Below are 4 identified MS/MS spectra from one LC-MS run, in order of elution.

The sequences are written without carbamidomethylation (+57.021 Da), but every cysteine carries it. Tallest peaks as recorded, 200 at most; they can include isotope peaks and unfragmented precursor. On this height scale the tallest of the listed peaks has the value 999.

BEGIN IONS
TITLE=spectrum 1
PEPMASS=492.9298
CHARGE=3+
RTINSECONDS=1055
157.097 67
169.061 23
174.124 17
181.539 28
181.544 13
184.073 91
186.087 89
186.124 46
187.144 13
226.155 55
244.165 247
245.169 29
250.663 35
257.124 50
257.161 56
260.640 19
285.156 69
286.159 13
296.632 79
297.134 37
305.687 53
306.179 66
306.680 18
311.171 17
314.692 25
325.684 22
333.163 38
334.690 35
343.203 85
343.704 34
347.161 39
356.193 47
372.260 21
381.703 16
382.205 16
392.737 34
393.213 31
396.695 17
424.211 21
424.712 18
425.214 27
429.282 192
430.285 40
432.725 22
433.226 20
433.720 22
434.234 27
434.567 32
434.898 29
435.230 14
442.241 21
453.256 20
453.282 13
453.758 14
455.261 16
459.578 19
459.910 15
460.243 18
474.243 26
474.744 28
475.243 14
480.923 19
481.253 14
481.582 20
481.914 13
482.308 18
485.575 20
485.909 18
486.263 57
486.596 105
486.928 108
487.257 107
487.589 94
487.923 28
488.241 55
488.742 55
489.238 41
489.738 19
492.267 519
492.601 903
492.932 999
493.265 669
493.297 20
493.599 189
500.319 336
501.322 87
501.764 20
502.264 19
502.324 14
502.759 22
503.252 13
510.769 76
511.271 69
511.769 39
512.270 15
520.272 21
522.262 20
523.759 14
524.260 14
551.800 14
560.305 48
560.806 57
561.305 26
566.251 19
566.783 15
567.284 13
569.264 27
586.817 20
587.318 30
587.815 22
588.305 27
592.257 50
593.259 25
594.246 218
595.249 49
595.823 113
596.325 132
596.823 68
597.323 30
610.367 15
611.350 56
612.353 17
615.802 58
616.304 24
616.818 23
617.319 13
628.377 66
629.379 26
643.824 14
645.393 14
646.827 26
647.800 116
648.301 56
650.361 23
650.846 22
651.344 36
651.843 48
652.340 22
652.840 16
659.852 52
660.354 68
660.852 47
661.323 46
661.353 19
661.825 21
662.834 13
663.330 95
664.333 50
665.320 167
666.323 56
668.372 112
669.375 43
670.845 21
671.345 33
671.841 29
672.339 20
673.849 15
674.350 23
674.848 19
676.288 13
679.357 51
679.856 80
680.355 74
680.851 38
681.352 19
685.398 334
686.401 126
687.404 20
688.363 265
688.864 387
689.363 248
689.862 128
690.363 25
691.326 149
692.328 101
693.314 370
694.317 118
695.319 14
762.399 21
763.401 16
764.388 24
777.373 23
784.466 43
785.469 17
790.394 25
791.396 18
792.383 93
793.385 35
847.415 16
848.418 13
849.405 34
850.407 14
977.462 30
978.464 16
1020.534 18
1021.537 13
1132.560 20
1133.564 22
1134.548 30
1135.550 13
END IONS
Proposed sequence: VGQAVDVVGQAGKPK plus an aluminium ion in place of three protons (+23.958 Da), site not determined
Estimated confidence: probable
Measured neutral mass: 1475.768 Da
Ion assignments:
* 492.932 = prec 3+
* 493.265 = prec 3+ isotope
* 693.314 = b7
* 500.319 = y5
* 685.398 = y7
* 244.165 = y2
* 594.246 = b6
* 429.282 = y4
* 493.599 = prec 3+ 2nd isotope
* 665.320 = a7
* 686.401 = y7 isotope
* 694.317 = b7 isotope
* 668.372 = y7-NH3
* 486.928 = prec-H2O 3+
* 792.383 = b8
* 186.087 = int. GQ
* 501.322 = y5 isotope
* 343.203 = y7 2+
* 285.156 = b3
* 157.097 = b2
* 628.377 = y6
* 306.179 = y6-NH3 2+
* 611.350 = y6-NH3
* 666.323 = a7 isotope
* 257.161 = a3
* 226.155 = y2-H2O
* 257.124 = int. GQA
* 595.249 = b6 isotope
* 651.843 = y13-H2O 2+
* 356.193 = b4
* 186.124 = int. GK
* 669.375 = y7-NH3 isotope
* 784.466 = y8
* 430.285 = y4 isotope
* 793.385 = b8 isotope
* 250.663 = y5 2+
* 334.690 = y7-NH3 2+
* 849.405 = b9
* 343.704 = y7 2+ isotope
* 392.737 = y8 2+
* 977.462 = b10
* 245.169 = y2 isotope
* 588.305 = y12-NH3 2+
* 629.379 = y6 isotope
* 314.692 = y6 2+
* 764.388 = a8
* 652.340 = y13-H2O 2+ isotope
* 502.759 = y10-H2O 2+
* 372.260 = y3
* 687.404 = y7 2nd isotope
* 566.251 = a6
* 306.680 = y6-NH3 2+ isotope
* 460.243 = y14 3+ isotope
* 612.353 = y6-NH3 isotope
* 785.469 = y8 isotope
* 455.261 = b5
* 652.840 = y13-H2O 2+ 2nd isotope
* 978.464 = b10 isotope
* 459.910 = y14 3+
* 502.324 = y5 2nd isotope
* 695.319 = b7 2nd isotope
* 850.407 = b9 isotope
* 503.252 = y10-NH3 2+
* 676.288 = b7-NH3
* 286.159 = b3 isotope

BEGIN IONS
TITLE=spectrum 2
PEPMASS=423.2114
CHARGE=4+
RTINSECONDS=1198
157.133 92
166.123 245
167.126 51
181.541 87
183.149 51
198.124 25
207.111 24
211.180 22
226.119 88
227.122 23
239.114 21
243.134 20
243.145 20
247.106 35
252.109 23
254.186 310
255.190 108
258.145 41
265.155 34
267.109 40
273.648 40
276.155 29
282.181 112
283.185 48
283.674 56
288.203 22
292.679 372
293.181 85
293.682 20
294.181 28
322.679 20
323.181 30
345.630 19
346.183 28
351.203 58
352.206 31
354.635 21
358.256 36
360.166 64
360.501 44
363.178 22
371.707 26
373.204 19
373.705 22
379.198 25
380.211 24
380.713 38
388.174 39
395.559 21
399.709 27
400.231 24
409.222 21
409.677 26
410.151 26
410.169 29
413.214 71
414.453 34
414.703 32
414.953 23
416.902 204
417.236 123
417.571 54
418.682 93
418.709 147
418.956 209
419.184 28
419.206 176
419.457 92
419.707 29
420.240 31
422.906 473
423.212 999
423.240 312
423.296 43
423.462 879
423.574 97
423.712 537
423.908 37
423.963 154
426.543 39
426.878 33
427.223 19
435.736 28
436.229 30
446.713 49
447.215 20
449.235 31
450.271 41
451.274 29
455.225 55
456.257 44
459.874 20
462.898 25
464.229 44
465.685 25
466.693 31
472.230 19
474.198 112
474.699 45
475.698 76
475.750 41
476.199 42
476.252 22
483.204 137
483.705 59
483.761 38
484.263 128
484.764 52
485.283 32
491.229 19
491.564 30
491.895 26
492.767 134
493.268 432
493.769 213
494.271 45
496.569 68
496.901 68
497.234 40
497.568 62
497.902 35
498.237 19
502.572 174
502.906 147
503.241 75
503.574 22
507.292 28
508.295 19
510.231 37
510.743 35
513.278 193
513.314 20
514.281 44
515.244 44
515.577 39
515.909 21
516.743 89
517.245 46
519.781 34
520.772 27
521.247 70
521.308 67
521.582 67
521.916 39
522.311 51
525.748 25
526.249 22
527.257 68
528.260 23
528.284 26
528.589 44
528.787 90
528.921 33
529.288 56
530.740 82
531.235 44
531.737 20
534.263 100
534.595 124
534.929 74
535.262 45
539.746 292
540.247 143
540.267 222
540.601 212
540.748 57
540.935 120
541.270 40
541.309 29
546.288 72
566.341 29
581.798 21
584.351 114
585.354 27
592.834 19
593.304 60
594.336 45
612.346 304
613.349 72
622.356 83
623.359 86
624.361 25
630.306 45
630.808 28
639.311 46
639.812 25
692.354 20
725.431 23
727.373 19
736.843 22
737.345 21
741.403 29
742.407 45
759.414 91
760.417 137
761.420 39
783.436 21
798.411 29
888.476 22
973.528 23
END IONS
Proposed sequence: AIRDGVIEASINHEK with a calcium ion in place of two protons (+37.947 Da); the site is not settled
Estimated confidence: probable
Measured neutral mass: 1688.816 Da
Ion assignments:
* 423.212 = prec 4+
* 423.462 = prec 4+ isotope
* 423.712 = prec 4+ 2nd isotope
* 612.346 = b6
* 539.746 = y9 2+
* 540.267 = y14 3+
* 540.601 = y14 3+ isotope
* 418.956 = prec-NH3 4+
* 513.278 = b5
* 419.206 = prec-NH3 4+ isotope
* 502.572 = y13 3+
* 423.963 = prec 4+ 3rd isotope
* 418.709 = prec-H2O 4+
* 502.906 = y13 3+ isotope
* 540.247 = y9 2+ isotope
* 483.204 = y8 2+
* 540.935 = y14 3+ 2nd isotope
* 584.351 = a6
* 474.198 = y8-H2O 2+
* 419.457 = prec-NH3 4+ 2nd isotope
* 157.133 = a2
* 516.743 = b10-H2O 2+
* 530.740 = y9-H2O 2+
* 503.241 = y13 3+ 2nd isotope
* 613.349 = b6 isotope
* 413.214 = y3
* 527.257 = y4
* 360.166 = y9 3+
* 483.705 = y8 2+ isotope
* 540.748 = y9 2+ 2nd isotope
* 446.713 = b8 2+
* 517.245 = b10-H2O 2+ isotope
* 639.311 = b12 2+
* 474.699 = y8-H2O 2+ isotope
* 630.306 = b12-H2O 2+
* 594.336 = b6-H2O
* 515.244 = b14 3+
* 456.257 = b4
* 360.501 = y9 3+ isotope
* 514.281 = b5 isotope
* 531.235 = y9-NH3 2+
* 258.145 = y2-H2O
* 541.270 = y14 3+ 3rd isotope
* 515.577 = b14 3+ isotope
* 510.231 = y4-NH3
* 485.283 = a5
* 798.411 = y7
* 276.155 = y2
* 419.707 = prec-NH3 4+ 3rd isotope
* 630.808 = b12-H2O 2+ isotope
* 399.709 = y7 2+
* 585.354 = a6 isotope
* 639.812 = b12 2+ isotope
* 525.748 = b10 2+
* 207.111 = y3 2+
* 528.260 = y4 isotope
* 725.431 = b7
* 503.574 = y13 3+ 3rd isotope
* 526.249 = b10 2+ isotope
* 515.909 = b14 3+ 2nd isotope
* 447.215 = b8 2+ isotope
* 531.737 = y9-NH3 2+ isotope
* 472.230 = b13 3+
* 727.373 = y6

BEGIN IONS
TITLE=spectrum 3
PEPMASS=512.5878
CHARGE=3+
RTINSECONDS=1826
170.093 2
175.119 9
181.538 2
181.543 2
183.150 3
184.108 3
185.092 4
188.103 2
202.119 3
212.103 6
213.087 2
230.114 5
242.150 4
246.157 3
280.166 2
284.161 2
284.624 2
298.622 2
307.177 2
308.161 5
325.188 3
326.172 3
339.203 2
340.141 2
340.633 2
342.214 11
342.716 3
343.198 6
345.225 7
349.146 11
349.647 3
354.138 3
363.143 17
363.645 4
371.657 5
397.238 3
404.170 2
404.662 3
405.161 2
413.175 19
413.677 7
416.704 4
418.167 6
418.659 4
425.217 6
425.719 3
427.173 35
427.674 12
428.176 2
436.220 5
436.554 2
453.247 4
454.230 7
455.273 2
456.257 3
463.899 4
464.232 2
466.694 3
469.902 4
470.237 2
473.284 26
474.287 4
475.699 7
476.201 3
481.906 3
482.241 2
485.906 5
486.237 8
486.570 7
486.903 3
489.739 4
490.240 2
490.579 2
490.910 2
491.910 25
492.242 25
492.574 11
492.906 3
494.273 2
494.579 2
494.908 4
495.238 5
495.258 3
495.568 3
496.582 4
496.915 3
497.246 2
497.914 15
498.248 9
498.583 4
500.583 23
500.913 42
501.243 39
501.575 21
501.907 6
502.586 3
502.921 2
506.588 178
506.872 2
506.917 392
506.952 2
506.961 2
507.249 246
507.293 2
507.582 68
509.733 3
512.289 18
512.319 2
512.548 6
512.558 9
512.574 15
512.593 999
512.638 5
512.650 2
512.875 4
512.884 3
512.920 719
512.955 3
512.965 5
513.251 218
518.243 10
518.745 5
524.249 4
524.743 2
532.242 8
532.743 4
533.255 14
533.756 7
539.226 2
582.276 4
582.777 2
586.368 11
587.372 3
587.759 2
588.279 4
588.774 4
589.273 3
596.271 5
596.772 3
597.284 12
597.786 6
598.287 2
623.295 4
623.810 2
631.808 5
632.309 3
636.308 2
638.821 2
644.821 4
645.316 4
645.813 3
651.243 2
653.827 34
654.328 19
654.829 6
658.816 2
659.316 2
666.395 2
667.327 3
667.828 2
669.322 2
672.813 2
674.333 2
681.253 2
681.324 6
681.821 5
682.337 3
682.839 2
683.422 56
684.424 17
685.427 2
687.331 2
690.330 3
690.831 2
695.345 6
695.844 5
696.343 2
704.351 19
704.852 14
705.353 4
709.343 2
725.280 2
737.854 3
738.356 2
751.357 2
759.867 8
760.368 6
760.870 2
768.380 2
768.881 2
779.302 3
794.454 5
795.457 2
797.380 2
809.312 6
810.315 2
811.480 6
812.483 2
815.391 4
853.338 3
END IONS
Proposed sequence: QTLQSEQPLQVAR and a calcium ion in place of two protons (+37.947 Da), position not fixed by the fragments
Estimated confidence: probable
Measured neutral mass: 1534.742 Da
Ion assignments:
* 512.593 = prec 3+
* 506.917 = prec-NH3 3+
* 507.249 = prec-NH3 3+ isotope
* 506.588 = prec-H2O 3+
* 507.582 = prec-NH3 3+ 2nd isotope
* 683.422 = y6
* 653.827 = y11 2+
* 473.284 = y4
* 704.351 = y12 2+
* 654.328 = y11 2+ isotope
* 684.424 = y6 isotope
* 704.852 = y12 2+ isotope
* 533.255 = y9 2+
* 597.284 = y10 2+
* 342.214 = y6 2+
* 586.368 = y5
* 175.119 = y1
* 533.756 = y9 2+ isotope
* 454.230 = b4-NH3
* 345.225 = y3
* 597.786 = y10 2+ isotope
* 212.103 = b2-H2O
* 811.480 = y7
* 654.829 = y11 2+ 2nd isotope
* 343.198 = b3
* 695.345 = y12-H2O 2+
* 794.454 = y7-NH3
* 695.844 = y12-H2O 2+ isotope
* 436.220 = y11 3+
* 230.114 = b2
* 645.316 = y11-NH3 2+
* 588.279 = y10-H2O 2+
* 524.249 = y9-H2O 2+
* 705.353 = y12 2+ 2nd isotope
* 242.150 = int. LQ
* 474.287 = y4 isotope
* 644.821 = y11-H2O 2+
* 453.247 = b4-H2O
* 489.739 = y8 2+
* 469.902 = y12 3+
* 325.188 = b3-H2O
* 342.716 = y6 2+ isotope
* 853.338 = b7
* 456.257 = y4-NH3
* 202.119 = a2
* 326.172 = b3-NH3
* 645.813 = y11-NH3 2+ isotope
* 587.372 = y5 isotope
* 246.157 = y2
* 768.380 = prec 2+
* 524.743 = y9-NH3 2+
* 725.280 = b6
* 696.343 = y12-H2O 2+ 2nd isotope
* 490.240 = y8 2+ isotope
* 436.554 = y11 3+ isotope
* 455.273 = y4-H2O
* 685.427 = y6 2nd isotope
* 812.483 = y7 isotope
* 339.203 = int. QPL
* 470.237 = y12 3+ isotope
* 795.457 = y7-NH3 isotope
* 598.287 = y10 2+ 2nd isotope
* 768.881 = prec 2+ isotope
* 666.395 = y6-NH3
* 213.087 = b2-NH3

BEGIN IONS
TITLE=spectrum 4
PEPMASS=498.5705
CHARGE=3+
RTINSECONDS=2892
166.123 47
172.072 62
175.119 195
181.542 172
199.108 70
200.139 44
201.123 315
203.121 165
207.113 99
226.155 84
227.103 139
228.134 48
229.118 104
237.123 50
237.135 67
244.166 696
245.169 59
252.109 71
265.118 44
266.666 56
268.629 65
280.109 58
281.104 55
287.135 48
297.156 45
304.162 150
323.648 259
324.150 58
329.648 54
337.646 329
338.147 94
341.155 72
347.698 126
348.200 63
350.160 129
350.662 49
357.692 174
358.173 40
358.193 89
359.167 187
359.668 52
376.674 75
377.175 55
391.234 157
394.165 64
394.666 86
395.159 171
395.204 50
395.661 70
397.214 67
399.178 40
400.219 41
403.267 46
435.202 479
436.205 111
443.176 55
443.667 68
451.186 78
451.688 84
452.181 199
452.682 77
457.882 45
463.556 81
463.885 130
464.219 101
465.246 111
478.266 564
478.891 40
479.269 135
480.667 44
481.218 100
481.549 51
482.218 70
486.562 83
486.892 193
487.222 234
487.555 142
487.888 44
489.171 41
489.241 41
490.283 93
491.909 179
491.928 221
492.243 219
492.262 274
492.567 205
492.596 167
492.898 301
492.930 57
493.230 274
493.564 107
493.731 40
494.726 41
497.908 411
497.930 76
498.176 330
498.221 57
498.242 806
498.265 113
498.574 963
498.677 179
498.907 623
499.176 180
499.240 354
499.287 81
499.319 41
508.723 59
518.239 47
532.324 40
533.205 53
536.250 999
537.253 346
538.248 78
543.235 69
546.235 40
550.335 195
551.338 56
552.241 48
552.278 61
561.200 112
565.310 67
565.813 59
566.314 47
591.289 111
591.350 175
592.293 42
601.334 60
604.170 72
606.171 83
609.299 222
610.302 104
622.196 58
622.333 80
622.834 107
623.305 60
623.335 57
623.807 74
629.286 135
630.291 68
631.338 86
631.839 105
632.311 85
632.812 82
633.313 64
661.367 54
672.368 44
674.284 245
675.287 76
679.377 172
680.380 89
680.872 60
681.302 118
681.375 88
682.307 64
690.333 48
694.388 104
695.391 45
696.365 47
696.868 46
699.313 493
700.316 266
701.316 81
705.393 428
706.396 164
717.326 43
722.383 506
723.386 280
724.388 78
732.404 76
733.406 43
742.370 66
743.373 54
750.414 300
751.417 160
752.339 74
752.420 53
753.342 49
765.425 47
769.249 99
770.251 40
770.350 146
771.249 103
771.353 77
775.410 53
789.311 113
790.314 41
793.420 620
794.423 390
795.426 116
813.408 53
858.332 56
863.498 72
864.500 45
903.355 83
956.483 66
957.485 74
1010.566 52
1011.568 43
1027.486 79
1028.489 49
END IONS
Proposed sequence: NGIHDLDNISFPK, carrying an aluminium ion in place of three protons (+23.958 Da) at an undetermined site
Estimated confidence: probable
Measured neutral mass: 1492.690 Da
Ion assignments:
* 498.574 = prec 3+
* 244.166 = y2
* 498.907 = prec 3+ isotope
* 478.266 = y4
* 705.393 = y6
* 499.240 = prec 3+ 2nd isotope
* 337.646 = b6 2+
* 492.898 = prec-NH3 3+
* 493.230 = prec-NH3 3+ isotope
* 674.284 = b6
* 492.567 = prec-H2O 3+
* 452.181 = b8 2+
* 591.350 = y5
* 395.159 = b7 2+
* 706.396 = y6 isotope
* 391.234 = y3
* 479.269 = y4 isotope
* 789.311 = b7
* 561.200 = b5
* 493.564 = prec-NH3 3+ 2nd isotope
* 338.147 = b6 2+ isotope
* 226.155 = y2-H2O
* 903.355 = b8
* 452.682 = b8 2+ isotope
* 675.287 = b6 isotope
* 395.661 = b7 2+ isotope
* 543.235 = b10-H2O 2+
* 443.667 = b8-NH3 2+
* 172.072 = b2
* 508.723 = b9 2+
* 245.169 = y2 isotope
* 443.176 = b8-H2O 2+
* 281.104 = b5 2+
* 533.205 = a5
* 552.241 = b10 2+
* 690.333 = y12 2+
* 790.314 = b7 isotope

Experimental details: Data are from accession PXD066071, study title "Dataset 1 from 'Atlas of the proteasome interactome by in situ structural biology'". The sample was obtained from Homo sapiens. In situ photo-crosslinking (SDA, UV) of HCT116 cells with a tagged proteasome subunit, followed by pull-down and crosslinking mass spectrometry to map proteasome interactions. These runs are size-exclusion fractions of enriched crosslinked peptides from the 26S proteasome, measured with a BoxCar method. Recorded for this sample: treatment: in situ SDA crosslinking with UV; fraction: SEC fraction 10. The proteins had been digested by trypsin. For these measurements the instrument was Orbitrap Eclipse.